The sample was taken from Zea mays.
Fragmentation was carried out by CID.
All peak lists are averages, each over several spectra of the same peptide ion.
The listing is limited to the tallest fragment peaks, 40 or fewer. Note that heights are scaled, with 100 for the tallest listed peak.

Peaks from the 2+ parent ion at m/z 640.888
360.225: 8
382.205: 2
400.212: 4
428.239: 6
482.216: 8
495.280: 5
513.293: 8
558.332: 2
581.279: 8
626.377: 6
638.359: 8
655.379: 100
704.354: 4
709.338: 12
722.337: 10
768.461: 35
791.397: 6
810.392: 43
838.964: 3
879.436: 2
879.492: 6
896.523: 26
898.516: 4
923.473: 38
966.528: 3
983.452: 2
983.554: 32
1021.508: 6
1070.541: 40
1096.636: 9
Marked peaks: 400.212: internal-ALSQ; 495.280: b5-H2O; 513.293: b5; 558.332: y5; 626.377: b6; 638.359: y6-NH3; 655.379: y6; 768.461: y7; 879.492: y8-NH3; 896.523: y8; 966.528: y9-NH3; 983.554: y9; 1096.636: y10
Potential peptides:
1. LALSQLPQLAAR, 99%
Elemental formula: C57H101N17O16
Matched intensity: 55%